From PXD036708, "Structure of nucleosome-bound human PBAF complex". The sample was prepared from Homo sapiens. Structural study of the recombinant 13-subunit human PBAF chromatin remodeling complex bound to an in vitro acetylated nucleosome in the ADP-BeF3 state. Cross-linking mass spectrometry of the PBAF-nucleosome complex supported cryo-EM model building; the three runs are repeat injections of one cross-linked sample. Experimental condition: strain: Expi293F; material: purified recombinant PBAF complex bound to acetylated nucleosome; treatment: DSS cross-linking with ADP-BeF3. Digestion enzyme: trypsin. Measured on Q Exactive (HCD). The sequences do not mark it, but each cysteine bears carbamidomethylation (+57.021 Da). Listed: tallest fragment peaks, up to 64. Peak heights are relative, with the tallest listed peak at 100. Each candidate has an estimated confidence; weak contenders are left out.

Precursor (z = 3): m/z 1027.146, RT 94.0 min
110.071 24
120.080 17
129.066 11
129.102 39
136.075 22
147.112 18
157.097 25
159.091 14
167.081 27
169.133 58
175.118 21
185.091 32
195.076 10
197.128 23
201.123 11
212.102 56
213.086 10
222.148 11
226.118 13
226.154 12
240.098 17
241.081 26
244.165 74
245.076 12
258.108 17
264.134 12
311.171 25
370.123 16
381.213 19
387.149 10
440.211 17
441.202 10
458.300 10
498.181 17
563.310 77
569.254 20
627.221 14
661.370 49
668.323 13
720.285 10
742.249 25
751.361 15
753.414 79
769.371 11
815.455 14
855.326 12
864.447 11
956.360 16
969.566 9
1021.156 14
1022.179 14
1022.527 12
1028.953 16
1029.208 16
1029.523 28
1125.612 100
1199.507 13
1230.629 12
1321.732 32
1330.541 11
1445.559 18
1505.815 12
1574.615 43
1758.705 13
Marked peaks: y_1-H2O = 129.102, y_1 = 147.112, int. PS-CO = 157.097, int. PS-H2O = 167.081, int. PV-CO = 169.133, int. PS = 185.091, int. PV = 197.128, int. VT = 201.123, int. PN = 212.102, y_2-H2O = 226.154, int. EQ-H2O = 240.098, b_2-H2O = 241.081, y_2 = 244.165, int. DE = 245.076, int. EQ = 258.108, int. VPN = 311.171, b_3-H2O = 370.123, int. PSPV = 381.213, int. EEQ = 387.149, int. PNVE = 440.211, y_4 = 458.300, b_4-H2O = 498.181, y_10^2+ = 563.310, int. PNVEE = 569.254, b_5-H2O = 627.221, y_12^2+ = 661.370, int. PNVEEV = 668.323, b_6 = 742.249, y_14^2+ = 753.414, y_7 = 815.455, b_7 = 855.326, precursor-H2O^3+ = 1021.156, y_10 = 1125.612, b_10 = 1199.507, y_12 = 1321.732, b_11 = 1330.541, b_12 = 1445.559, y_14 = 1505.815, b_13 = 1574.615, b_15 = 1758.705
Leading candidate: EEEQED(-h2o)LTKDMDEPSPVPNVEEVTLPK, probability 20%; EEEQEDLTKD(-h2o)MDEPSPVPNVEEVTLPK, probability 20%; EEEQEDLT(-h2o)KDMDEPSPVPNVEEVTLPK, probability 15%; EEEQE(-h2o)DLTKDMDEPSPVPNVEEVTLPK, probability 10%
Positional isomers that this scan does not fully resolve.